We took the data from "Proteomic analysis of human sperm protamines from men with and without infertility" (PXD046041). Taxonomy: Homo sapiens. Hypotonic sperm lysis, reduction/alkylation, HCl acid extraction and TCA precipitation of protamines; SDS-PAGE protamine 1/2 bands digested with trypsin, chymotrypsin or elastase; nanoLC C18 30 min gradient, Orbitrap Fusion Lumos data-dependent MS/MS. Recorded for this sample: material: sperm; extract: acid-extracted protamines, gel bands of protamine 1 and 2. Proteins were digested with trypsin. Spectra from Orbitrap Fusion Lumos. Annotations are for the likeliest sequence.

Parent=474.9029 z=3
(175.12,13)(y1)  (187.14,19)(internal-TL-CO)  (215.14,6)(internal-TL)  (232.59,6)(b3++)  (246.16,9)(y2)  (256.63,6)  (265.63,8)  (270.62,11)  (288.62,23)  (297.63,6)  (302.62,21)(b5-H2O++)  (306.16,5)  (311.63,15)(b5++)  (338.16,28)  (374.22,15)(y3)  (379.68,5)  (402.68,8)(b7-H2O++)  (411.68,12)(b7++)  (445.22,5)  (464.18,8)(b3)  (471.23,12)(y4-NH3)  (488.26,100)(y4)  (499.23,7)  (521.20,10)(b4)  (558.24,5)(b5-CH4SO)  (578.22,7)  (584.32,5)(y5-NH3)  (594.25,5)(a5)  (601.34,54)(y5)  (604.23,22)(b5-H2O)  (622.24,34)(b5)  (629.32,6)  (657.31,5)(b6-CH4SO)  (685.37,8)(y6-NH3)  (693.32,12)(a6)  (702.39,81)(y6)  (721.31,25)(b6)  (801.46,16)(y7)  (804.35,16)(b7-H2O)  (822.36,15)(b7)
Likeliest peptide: RC(cam)M(ox)GTVTLNQAR (0.99)
Mods: carbamidomethylation on C2 and oxidation on M3
Chemical formula: C55H99N21O19S2
Precursor error: +0.1 ppm
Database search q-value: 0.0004
Protein match: Cathelicidin antimicrobial peptide (CAMP, P49913)
Residues: 107-118
Observed mass: 1421.687 Da